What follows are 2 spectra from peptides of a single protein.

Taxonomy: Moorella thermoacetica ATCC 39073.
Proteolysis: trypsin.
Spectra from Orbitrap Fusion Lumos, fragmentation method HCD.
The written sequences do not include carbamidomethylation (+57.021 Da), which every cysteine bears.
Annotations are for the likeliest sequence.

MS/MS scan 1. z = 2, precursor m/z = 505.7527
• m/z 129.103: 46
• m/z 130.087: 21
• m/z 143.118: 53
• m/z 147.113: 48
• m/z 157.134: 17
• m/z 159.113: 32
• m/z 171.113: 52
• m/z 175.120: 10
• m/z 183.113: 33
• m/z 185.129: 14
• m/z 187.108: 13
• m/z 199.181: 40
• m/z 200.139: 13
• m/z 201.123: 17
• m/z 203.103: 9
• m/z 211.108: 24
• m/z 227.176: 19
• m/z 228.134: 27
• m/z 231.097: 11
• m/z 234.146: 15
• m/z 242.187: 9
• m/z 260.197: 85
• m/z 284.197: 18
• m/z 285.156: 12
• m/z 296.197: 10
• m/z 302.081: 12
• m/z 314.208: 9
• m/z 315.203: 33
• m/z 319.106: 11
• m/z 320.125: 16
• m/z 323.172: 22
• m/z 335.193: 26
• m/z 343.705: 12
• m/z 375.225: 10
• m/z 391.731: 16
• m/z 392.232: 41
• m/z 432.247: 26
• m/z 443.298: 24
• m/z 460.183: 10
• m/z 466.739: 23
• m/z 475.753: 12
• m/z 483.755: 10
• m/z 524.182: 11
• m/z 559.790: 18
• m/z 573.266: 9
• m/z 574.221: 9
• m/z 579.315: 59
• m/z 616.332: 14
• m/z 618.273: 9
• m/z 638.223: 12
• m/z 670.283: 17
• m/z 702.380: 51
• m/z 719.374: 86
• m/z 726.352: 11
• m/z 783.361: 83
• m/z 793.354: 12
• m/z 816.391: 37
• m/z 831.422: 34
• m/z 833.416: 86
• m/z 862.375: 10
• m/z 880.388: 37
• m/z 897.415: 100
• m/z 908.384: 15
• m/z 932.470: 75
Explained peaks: y1 (147.11), y2 (260.20), y3 (375.23), y4 (432.25), y5 (579.32), y6 (726.35), y8 (897.42), b2 (228.13), b3 (285.16), y1-H2O (129.10), y1-NH3 (130.09), y2-H2O (242.19), y7-CH4SO (719.37), y8-CH4SO (833.42), y8-NH3 (880.39), b2-NH3 (211.11), b6-H2O (618.27), a2 (200.14), internal NGM(ox) (319.11), internal FGD (320.13)
Leading candidate: INGM(ox)FGDIK
Match probability: 99%
Likely interfering peptide: VALLSVTEGSDKPAK (3+, m/z 505.62): b2 (171.11), b3 (284.20), y3 (315.20), y4 (443.30), y7 (702.38), y8 (831.42), y9 (932.47)

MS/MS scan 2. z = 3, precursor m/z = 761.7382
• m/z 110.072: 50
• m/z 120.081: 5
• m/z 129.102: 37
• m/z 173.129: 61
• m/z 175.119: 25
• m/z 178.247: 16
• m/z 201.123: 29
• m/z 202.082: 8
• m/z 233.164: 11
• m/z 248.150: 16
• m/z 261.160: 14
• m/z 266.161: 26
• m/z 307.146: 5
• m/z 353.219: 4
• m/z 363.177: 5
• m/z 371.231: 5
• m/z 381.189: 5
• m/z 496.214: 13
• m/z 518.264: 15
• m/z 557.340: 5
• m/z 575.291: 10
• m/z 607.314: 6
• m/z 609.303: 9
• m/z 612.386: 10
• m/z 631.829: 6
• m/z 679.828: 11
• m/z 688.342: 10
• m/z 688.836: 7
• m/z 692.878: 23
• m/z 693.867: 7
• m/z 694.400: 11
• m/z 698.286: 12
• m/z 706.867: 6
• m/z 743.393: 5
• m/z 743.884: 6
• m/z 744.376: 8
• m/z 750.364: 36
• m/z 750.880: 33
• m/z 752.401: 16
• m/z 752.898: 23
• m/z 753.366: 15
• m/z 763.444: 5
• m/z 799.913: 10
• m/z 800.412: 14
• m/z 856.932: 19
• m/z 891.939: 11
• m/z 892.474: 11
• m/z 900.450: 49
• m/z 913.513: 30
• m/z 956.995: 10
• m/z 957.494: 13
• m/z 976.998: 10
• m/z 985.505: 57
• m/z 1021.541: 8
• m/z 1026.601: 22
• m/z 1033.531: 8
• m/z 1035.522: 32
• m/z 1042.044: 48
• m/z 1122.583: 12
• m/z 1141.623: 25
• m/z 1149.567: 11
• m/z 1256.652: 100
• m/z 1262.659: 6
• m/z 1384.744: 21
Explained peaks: y1 (175.12), y5 (612.39), y11++ (706.87), y13++ (799.91), y14++ (856.93), y15++ (900.45), y16++ (957.00), y17++ (985.51), y18++ (1042.04), b2 (201.12), b4 (371.23), y15-NH3++ (891.94), y17-NH3++ (977.00), y18-NH3++ (1033.53), b4-H2O (353.22), a2 (173.13), y13++ M+1 (800.41), y16++ M+1 (957.49)
Leading candidate: TVLGLSNVSQNCQNRPLINR
Match probability: 99%

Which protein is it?
5-methyltetrahydrofolate:corrinoid/iron-sulfur protein co-methyltransferase (acsE, Q46389).

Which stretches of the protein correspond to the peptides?
INGMFGDIK (8-16), TVLGLSNVSQNCQNRPLINR (193-212).

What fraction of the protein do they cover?
11% coverage, from 29 of 262 residues.